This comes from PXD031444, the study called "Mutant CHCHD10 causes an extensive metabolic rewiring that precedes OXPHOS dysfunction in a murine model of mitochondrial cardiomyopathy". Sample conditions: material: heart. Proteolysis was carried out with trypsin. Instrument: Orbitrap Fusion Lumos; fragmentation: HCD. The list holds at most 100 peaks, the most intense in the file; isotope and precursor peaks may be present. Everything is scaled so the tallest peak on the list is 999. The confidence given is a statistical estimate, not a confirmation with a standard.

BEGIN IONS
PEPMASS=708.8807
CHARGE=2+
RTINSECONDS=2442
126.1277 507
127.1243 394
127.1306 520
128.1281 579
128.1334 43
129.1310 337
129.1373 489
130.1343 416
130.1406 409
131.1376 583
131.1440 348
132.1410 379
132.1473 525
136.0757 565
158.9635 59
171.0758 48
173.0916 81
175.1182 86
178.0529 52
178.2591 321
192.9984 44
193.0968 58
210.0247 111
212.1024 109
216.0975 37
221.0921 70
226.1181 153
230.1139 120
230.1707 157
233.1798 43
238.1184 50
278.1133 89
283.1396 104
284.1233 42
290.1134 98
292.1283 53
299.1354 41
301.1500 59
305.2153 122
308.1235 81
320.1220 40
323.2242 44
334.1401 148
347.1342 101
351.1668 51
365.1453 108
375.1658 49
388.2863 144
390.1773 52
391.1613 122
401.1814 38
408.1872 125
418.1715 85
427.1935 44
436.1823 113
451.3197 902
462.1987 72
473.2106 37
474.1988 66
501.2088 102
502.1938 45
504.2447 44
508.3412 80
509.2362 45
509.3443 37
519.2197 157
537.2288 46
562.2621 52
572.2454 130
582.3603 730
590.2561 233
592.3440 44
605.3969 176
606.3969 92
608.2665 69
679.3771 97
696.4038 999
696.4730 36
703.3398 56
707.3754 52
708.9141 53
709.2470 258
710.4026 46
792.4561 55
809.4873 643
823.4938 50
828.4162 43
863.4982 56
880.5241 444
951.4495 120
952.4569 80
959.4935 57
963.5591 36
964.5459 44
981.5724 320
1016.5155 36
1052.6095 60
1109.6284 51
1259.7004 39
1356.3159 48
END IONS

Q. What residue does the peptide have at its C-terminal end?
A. K, lysine.

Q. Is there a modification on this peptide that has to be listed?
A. Affirmative: a TMTpro tag on K11.

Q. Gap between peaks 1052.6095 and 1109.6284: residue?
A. The step is 57.0189; glycine (G) has residue mass 57.0215 and matches it.

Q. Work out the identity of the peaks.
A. reporter ion (126.1277); reporter ion (127.1243); reporter ion (127.1306); reporter ion (128.1281); reporter ion (128.1334); reporter ion (129.1310); reporter ion (129.1373); reporter ion (130.1343); reporter ion (130.1406); reporter ion (131.1376); reporter ion (131.1440); reporter ion (132.1410); reporter ion (132.1473); Y immonium (136.0757); int. AT (173.0916); int. GY-CO (193.0968); int. GAT-H2O (212.1024); int. GY (221.0921); int. GAT (230.1139); int. GYG (278.1133); b3-H2O (290.1134); int. YGA (292.1283); int. GATA (301.1500); intact tag (305.2153); b3 (308.1235); b4-H2O (347.1342); b4 (365.1453); a5 (408.1872); b5-H2O (418.1715); b5 (436.1823); y1 (451.3197); a6 (509.2362); b6-H2O (519.2197); b6 (537.2288); y2 (582.3603); b7-H2O (590.2561); b7 (608.2665); y3-NH3 (679.3771); y3 (696.4038); b8-H2O (703.3398); y4-NH3 (792.4561); y4 (809.4873); y5-NH3 (863.4982); y5 (880.5241); y6-H2O (963.5591); y6-NH3 (964.5459); y6 (981.5724); y7 (1052.6095); y8 (1109.6284)

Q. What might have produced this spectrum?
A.
#1 SGYGATALNMK[TMTpro] (very strong)

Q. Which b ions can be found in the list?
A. b3, b4, b5, b6 and b7.

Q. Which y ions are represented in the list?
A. y1, y2, y3, y4, y5, y6, y7 and y8.

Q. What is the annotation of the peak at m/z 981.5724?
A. The identity of the m/z 981.5724 peak is y6: the last 6 residues (TALNMK), charge 1+.

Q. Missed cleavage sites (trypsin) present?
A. Missed cleavages: none.